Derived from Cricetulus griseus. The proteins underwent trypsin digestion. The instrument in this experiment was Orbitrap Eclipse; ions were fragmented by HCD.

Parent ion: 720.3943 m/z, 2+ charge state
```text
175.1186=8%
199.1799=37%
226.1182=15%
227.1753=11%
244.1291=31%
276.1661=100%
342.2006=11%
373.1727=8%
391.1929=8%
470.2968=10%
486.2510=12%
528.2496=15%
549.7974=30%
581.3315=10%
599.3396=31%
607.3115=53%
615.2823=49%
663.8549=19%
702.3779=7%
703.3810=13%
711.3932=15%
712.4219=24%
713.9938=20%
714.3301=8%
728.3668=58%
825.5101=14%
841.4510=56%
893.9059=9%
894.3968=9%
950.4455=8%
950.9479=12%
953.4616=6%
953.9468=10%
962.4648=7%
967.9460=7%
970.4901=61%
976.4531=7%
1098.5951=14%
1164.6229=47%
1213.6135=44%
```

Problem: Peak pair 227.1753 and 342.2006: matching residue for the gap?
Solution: Taking the difference yields 115.0253, in agreement with aspartate (D), residue mass 115.0269.

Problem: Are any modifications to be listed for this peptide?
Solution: No, there is none to report.

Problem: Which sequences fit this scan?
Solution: LIDKEIISHDTR
Probability correct: 99%

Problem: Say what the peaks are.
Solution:
276.1661  y2
970.4901  y8
728.3668  y6
841.4510  y7
607.3115  y10^2
615.2823  y5
1164.6229  b10
1213.6135  y10
199.1799  a2
244.1291  internal DK
599.3396  b5
549.7974  y9^2
712.4219  b6
663.8549  y11^2
528.2496  y4
711.3932  parent-H2O^2
825.5101  b7
1098.5951  y9
486.2510  internal IDKE
227.1753  b2
342.2006  b3
581.3315  b5-H2O
470.2968  b4
175.1186  y1
373.1727  internal DKE
391.1929  y3
953.4616  y8-NH3

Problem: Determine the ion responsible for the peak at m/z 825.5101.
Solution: The m/z 825.5101 peak is b7, meaning the first 7 residues (LIDKEII), charge 1+.

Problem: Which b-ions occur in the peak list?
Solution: b2, b3, b4, b5, b6, b7 and b10.